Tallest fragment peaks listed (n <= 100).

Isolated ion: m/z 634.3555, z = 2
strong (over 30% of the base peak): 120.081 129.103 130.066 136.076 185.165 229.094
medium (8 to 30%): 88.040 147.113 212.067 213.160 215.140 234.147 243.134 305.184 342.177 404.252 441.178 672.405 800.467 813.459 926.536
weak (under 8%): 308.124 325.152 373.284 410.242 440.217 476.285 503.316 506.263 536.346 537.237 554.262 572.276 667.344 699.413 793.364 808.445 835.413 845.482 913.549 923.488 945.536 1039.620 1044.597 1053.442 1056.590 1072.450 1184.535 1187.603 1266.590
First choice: NNLINYYLIK (confidence 0.99)
Modified residues: none
Chemical formula: C60H94N14O16
Calculated mass: 1266.6972 Da
Mass error: -0.6 ppm
Bond coverage: 7 of 9
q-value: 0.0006
From protein: Protein DOP1 homolog PFC0245c (PFC0245c, O97239)
Protein's organism: Plasmodium falciparum
Measured neutral mass: 1266.696 Da
Residues whose order the peaks leave open: none
What each peak is: y1 = 147.113, y3 = 373.284, y4 = 536.346, y5 = 699.413, y6 = 813.459, y7 = 926.536, y8 = 1039.620, b2 = 229.094, b3 = 342.177, y1-H2O = 129.103, b2-NH3 = 212.067, b3-NH3 = 325.152, internal YYL = 440.217, internal NYY = 441.178, internal INYY = 554.262, imm(Y) = 136.076

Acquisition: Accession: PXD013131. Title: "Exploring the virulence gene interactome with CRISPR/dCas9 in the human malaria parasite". The biological material was derived from Plasmodium falciparum 3D7. Formaldehyde cross-linked ring-stage parasites, nuclear chromatin sonicated, anti-HA immunoprecipitation of dCas9-3HA, on-bead trypsin/LysC digestion, C18 StageTip desalting; nanoLC-MS/MS data-dependent label-free on Q Exactive HF-X. Sample details: strain: 3D7. Proteolysis was carried out with trypsin. These are HCD spectra acquired on Q Exactive HF-X.